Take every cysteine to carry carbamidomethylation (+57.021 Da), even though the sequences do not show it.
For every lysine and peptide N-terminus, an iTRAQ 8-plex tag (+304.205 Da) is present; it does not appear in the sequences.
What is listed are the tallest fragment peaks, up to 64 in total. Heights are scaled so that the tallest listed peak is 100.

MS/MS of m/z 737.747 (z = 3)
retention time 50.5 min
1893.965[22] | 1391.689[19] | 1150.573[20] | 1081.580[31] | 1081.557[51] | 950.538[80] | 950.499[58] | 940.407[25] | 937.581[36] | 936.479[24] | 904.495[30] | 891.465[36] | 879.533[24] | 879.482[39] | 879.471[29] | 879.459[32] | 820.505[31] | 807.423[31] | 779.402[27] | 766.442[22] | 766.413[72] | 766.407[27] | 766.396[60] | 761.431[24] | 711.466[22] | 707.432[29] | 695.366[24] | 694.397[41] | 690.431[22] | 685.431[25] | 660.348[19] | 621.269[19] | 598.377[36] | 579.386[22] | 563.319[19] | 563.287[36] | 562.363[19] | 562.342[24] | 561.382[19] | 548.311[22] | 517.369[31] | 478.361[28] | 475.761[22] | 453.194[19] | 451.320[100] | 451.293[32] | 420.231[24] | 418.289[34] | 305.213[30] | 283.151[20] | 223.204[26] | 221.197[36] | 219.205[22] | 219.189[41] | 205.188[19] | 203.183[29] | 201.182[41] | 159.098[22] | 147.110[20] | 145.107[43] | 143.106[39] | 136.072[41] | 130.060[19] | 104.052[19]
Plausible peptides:
  DQFALAMYFIQQK (90%)
Mods: only the fixed ones
Chemical formula: C89[13C]14H159N23[15N]2O26S
Monoisotopic mass: 2210.2019 Da
Explained intensity: 26%
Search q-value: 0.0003
From protein: Epidermal growth factor receptor pathway substrate 15 like 1 (EPS15L1, A0ABI8AP85)
Location: 409-421
Precursor neutral mass: 2210.219 Da
Order not shown by the fragments: Q2-F3, Y8-F9
What each peak is:
| m/z | ion |
|---|---|
| 104.052 | immonium M |
| 305.213 | tag ion |
| 420.231 | b1 |
| 451.320 | y1 |
| 562.342 | y2-NH3 |
| 579.386 | y2 |
| 695.366 | b3 |
| 707.432 | y3 |
| 766.407 | b4 |
| 820.505 | y4 |
| 879.482 | b5 |
| 950.538 | b6 |
| 1081.557 | b7 |
| 1391.689 | b9 |

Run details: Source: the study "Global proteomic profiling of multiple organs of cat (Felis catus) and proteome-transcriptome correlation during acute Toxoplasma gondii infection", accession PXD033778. Taxon: Felis catus. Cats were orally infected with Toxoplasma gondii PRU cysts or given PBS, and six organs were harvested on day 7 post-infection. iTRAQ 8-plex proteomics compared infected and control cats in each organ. enzyme=trypsin. Instrument = TripleTOF 5600.